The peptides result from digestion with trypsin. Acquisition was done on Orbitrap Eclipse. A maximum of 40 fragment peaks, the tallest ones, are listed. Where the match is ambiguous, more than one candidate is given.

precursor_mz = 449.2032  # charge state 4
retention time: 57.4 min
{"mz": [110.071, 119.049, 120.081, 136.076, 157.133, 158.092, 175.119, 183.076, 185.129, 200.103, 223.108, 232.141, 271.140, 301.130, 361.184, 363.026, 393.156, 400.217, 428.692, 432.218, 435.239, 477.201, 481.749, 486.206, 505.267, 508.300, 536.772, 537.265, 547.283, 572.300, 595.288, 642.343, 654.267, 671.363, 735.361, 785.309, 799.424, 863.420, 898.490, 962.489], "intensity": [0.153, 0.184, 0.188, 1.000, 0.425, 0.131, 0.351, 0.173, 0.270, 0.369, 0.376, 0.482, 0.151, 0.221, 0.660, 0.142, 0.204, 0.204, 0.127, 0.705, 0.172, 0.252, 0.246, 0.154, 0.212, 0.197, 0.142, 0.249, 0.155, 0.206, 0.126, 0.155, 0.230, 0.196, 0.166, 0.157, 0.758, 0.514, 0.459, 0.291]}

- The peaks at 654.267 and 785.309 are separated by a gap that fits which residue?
  Spacing 131.042 -> methionine (M), residue mass 131.040.

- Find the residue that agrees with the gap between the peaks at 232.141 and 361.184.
  The spacing of 129.043 matches glutamate (E), whose residue mass is 129.043.

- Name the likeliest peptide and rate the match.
  * YHTDHMVSIDYAEGR | 0.99

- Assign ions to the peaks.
  110.071: imm(H) | 136.076: imm(Y) | 158.092: y1-NH3 | 175.119: y1 | 232.141: y2 | 301.130: b2 | 361.184: y3 | 393.156: b6^2 | 432.218: y4 | 477.201: b8-H2O^2 | 486.206: b8^2 | 595.288: y5 | 654.267: b5 | 785.309: b6

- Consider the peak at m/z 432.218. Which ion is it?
  The m/z 432.218 peak is y4, meaning the last 4 residues (AEGR), charge 1+.

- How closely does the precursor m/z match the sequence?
  Expected m/z 449.2032; deviation -0.1 ppm.

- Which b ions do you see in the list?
  b2, b5, b6 and b8.